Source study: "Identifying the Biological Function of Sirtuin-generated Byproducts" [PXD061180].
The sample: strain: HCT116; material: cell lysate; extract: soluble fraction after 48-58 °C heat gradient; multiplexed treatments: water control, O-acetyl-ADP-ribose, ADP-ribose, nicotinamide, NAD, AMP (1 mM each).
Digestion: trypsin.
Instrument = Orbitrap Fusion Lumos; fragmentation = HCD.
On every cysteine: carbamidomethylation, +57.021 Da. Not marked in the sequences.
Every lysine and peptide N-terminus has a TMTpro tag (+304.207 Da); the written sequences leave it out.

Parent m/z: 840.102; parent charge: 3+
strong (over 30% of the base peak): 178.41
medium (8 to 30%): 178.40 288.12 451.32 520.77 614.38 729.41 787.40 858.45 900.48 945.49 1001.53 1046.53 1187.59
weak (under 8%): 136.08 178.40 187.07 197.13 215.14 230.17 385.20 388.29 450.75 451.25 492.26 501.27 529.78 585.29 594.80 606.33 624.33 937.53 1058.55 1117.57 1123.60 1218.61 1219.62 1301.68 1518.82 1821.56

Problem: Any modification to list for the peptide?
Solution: Yes, the peptide bears oxidation on M1.

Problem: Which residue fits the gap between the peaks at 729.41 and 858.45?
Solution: Gap 129.04: glutamate (E), residue mass 129.04.

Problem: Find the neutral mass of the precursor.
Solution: 2517.284 Da, from (m/z − 1.00728) × 3.

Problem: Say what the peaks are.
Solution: 451.32 y1, 614.38 y2, 729.41 y3, 858.45 y4, 945.49 y5, 1046.53 y6, 1117.57 y7, 1218.61 y8, 624.33 b3, 787.40 b4, 900.48 b5, 1001.53 b6, 1058.55 b7, 1187.59 b8, 606.33 b3-H2O, 937.53 b6-CH4SO, 1123.60 b8-CH4SO, 187.07 int. GE, 197.13 int. LT-H2O, 215.14 int. LT, 288.12 int. TGE, 136.08 Y immonium, 1219.62 y8 isotope

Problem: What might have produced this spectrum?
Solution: M(ox)ATYLTGELTATSEDYK
Assignment confidence: almost certain

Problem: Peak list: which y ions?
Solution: y1, y2, y3, y4, y5, y6, y7 and y8.

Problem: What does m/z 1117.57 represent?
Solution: m/z 1117.57 is assigned as y7, that is, the last 7 residues (ATSEDYK), charge 1+.